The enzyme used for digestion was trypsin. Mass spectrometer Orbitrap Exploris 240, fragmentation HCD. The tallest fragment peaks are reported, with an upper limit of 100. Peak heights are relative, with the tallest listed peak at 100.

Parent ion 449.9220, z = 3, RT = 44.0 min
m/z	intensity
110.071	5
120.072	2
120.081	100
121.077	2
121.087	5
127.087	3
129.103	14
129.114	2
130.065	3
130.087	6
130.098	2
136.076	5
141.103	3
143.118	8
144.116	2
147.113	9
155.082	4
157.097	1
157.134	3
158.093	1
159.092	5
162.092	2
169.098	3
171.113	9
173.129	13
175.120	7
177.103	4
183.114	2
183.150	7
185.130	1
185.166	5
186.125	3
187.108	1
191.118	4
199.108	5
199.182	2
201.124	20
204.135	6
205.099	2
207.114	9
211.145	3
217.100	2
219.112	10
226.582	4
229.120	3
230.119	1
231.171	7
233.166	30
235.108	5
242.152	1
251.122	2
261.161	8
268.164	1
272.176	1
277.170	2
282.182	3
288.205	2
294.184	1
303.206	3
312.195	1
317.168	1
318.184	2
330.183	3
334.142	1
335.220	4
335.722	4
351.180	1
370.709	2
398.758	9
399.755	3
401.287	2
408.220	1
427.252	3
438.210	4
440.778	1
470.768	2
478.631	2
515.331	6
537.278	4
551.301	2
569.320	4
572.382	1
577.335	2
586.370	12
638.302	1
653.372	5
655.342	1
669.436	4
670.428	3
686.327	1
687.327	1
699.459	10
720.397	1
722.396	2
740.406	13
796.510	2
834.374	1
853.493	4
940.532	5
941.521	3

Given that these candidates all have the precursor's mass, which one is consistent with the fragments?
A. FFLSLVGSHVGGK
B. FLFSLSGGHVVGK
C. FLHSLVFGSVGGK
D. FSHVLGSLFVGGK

Best fit: B
b and y ions matched to peaks: 9 for A, 11 for B, 3 for C and 3 for D.

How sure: high
Identified fragments:
120.08 → F immonium
233.17 → a2
129.10 → y1-H2O
740.41 → y8
147.11 → y1
261.16 → b2
130.09 → y1-NH3
204.14 → y2
110.07 → H immonium
940.53 → y10
653.37 → y7
853.49 → y9
186.13 → y2-H2O
303.21 → y3
427.25 → y9(2+)
370.71 → y8(2+)
470.77 → y10(2+)
722.40 → y8-H2O
351.18 → int. GGHV
187.11 → y2-NH3